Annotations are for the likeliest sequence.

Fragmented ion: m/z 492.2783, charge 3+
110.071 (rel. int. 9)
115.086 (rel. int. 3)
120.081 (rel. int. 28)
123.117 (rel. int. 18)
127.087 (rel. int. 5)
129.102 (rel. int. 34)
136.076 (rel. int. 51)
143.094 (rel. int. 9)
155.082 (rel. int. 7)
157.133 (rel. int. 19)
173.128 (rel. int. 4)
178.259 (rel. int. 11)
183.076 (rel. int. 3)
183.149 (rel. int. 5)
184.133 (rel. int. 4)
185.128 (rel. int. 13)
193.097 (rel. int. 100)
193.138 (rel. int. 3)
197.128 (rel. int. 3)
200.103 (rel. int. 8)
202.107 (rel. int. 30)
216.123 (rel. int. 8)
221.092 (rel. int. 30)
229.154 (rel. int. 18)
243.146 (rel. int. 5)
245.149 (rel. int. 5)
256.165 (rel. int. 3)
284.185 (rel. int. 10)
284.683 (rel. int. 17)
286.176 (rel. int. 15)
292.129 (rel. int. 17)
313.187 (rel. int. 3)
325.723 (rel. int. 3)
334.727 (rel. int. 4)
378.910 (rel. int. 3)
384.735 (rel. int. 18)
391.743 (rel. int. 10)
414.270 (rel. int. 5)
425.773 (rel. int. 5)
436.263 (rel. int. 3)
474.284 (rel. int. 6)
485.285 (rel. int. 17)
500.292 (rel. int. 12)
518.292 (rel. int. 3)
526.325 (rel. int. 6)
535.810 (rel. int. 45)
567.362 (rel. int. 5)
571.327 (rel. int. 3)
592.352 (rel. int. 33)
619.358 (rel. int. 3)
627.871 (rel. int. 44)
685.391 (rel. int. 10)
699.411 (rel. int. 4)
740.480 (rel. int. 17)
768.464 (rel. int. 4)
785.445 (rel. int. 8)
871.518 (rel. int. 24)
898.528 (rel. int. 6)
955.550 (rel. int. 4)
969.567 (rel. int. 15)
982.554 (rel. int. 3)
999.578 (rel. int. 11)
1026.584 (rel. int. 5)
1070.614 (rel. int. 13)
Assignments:
ion	m/z
y2+	229.154
y3+	286.176
y4+	414.270
y7+	740.480
y8+	871.518
y8++	436.263
y9+	999.578
y9++	500.292
y10+	1070.614
y10++	535.810
y11++	592.352
y12++	627.871
b2+	221.092
b3+	292.129
y9-NH3+	982.554
y12-NH3++	619.358
a2+	193.097
internal GP-CO	127.087
internal GP	155.082
internal AL-CO	157.133
internal AL	185.128
internal AQ	200.103
internal ALA	256.165
internal LAQ	313.187
imm. Y	136.076
Top hit: GYALAQMGRLKGPL - secure
Modifications: none
Calculated mass: 1473.8126 Da
Error: +0.3 ppm
Explained intensity: 59%
Bonds covered: 9 of 13
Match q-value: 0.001
From protein: Complement C3 (C3, P01024)
Taxon: Homo sapiens
Measured neutral mass: 1473.813 Da
Residues the ladder does not order: G1-Y2, G8-L10, P13-L14

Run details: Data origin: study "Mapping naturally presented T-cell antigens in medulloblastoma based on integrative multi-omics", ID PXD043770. The sample derives from Homo sapiens. Immunopeptidomics atlas of medulloblastoma: HLA class I and class II peptides were immunoprecipitated from tumors of patients and sequenced by LC-MS/MS to find tumor-associated antigens, compared against a benign immunopeptidome database and integrated with transcriptomic and epigenetic data. Each tumor gives HLA class I and, for some, class II eluates, often with repeated injections. Sample details: material: brain tumor tissue; clinical group: medulloblastoma; extract: HLA class II immunoprecipitation (Tü39 and L243). These peptides were analyzed without prior protease digestion. The peptide ions were fragmented by HCD; the mass spectrometer was Orbitrap Fusion Lumos.